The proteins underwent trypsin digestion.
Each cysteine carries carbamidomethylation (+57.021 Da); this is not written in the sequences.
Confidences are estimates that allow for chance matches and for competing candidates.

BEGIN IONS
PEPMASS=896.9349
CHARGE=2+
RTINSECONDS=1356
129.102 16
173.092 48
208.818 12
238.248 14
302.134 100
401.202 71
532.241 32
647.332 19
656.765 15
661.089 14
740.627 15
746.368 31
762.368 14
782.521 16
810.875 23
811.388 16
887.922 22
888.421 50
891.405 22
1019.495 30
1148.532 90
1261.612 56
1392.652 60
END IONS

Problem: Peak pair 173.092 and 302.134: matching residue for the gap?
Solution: Gap of 129.042 observed, consistent with residue mass 129.043 for glutamate (E).

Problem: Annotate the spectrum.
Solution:
y5 647.33
y6 762.37
y7 891.41
y8 1019.50
y9 1148.53
y10 1261.61
y11 1392.65
y12++ 746.37
y13++ 810.88
b2 173.09
b3 302.13
b4 401.20
b5 532.24
y1-H2O 129.10
prec-H2O++ 887.92
prec-NH3++ 888.42

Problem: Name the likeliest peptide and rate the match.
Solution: TAEVMIEKEDNEKEK
Reliability: 0.99

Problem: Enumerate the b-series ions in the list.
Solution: b2, b3, b4 and b5.